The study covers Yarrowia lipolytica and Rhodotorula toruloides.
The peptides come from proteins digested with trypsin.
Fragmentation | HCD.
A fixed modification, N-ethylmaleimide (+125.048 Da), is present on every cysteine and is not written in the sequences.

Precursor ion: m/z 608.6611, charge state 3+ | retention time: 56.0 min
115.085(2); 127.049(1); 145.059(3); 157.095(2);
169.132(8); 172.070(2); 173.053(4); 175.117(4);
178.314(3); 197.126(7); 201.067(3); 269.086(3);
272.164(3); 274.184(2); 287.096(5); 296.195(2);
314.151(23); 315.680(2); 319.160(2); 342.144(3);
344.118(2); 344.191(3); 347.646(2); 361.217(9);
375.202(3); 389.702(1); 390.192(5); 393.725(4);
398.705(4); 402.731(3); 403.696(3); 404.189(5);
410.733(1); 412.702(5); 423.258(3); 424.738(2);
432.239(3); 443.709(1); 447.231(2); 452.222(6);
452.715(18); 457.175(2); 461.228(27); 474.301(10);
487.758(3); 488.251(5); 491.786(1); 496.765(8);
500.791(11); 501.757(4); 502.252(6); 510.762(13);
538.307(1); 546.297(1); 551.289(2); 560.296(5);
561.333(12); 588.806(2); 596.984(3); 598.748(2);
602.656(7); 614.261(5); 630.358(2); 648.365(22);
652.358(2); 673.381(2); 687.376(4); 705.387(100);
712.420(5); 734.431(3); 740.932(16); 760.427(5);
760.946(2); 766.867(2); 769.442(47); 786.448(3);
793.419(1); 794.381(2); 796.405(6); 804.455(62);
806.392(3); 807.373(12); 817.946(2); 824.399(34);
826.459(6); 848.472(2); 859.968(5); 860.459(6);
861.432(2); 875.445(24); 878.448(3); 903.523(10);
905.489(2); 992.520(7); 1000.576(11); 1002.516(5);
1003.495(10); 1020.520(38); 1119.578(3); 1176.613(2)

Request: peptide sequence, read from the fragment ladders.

The precursor, m/z 608.6611 with charge state 3+, has neutral mass 1822.961 Da.

y series (read from the C-terminus; start 19.018, water plus a proton):
y1 175.117: +156.099 = R
y2 274.184: +99.067 = V
y3 361.217: +87.033 = S
y4 474.301: +113.084 = L/I
y5 561.333: +87.032 = S
y6 648.365: +87.032 = S
y7 705.387: +57.022 = G
y8 804.455: +99.068 = V
y9 903.523: +99.068 = V
y10 1000.576: +97.053 = P
MH+ minus the last y ion: 823.39 = a gap that this step does not resolve

Take a proton (1.007) as the start and read the b series from the N-terminus:
b2 173.053: +172.046 = a gap (could be D + G, in either order)
b3 287.096: +114.043 = N
b4 344.118: +57.022 = G
b ion 614.261: +270.143 = a gap (could be N + R, in either order)
b ion 824.399: +210.138 = a gap (could be L/I + P, in either order)
b ion 1020.520: +196.121 = a gap (could be P + V, in either order)
b ion 1119.578: +99.058 = V
b ion 1176.613: +57.035 = G

Putting the steps together: (172.046 Da)NG(270.143 Da)(210.138 Da)PVVGSSLSVR. This is not a full sequence. L = Leu or Ile.

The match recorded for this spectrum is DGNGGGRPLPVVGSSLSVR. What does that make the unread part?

The gap of 172.046 is DG, calculated 172.048.
The gap of 270.143 is GGR, calculated 270.144.
The gap of 210.138 is PL, calculated 210.137.
Peptide mass: 1822.965 Da (calculated).

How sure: confident, 99%
Peak identities: [(175.12, "y1 +R"), (274.18, "y2 +V"), (361.22, "y3 +S"), (474.30, "y4 +L"), (561.33, "y5 +S"), (648.37, "y6 +S"), (705.39, "y7 +G"), (804.46, "y8 +V"), (402.73, "y8^2"), (903.52, "y9 +V"), (1000.58, "y10 +P"), (500.79, "y10^2"), (712.42, "y14^2"), (740.93, "y15^2 +G"), (769.44, "y16^2 +G"), (826.46, "y17^2 +N"), (173.05, "b2 +DG"), (287.10, "b3 +N"), (344.12, "b4 +G"), (614.26, "b7 +GGR"), (824.40, "b9 +PL"), (412.70, "b9^2"), (461.23, "b10^2 +P"), (1020.52, "b11 +V"), (510.76, "b11^2"), (1119.58, "b12 +V"), (560.30, "b12^2"), (1176.61, "b13 +G"), (588.81, "b13^2"), (344.19, "y3-17"), (272.16, "y5-18^2"), (630.36, "y6-18"), (315.68, "y6-18^2"), (687.38, "y7-18"), (786.45, "y8-18"), (393.73, "y8-18^2"), (491.79, "y10-18^2"), (760.43, "y16-18^2"), (817.95, "y17-17^2"), (269.09, "b3-18"), (347.65, "b8-17^2"), (806.39, "b9-18"), (807.37, "b9-17"), (403.70, "b9-18^2"), (404.19, "b9-17^2"), (452.22, "b10-18^2"), (452.72, "b10-17^2"), (1002.52, "b11-18"), (1003.50, "b11-17"), (501.76, "b11-18^2"), (502.25, "b11-17^2"), (551.29, "b12-18^2"), (145.06, "a2"), (796.41, "a9"), (992.52, "a11"), (602.66, "parent-18^3"), (157.10, "VG internal"), (169.13, "PV-28 internal"), (172.07, "GN internal"), (197.13, "PV internal"), (296.20, "PVV internal")]
Likely also present: CIDSLQLGDK (2+), giving y3 319.16, b2 342.14, b3 457.18, y6 673.38, y8 875.45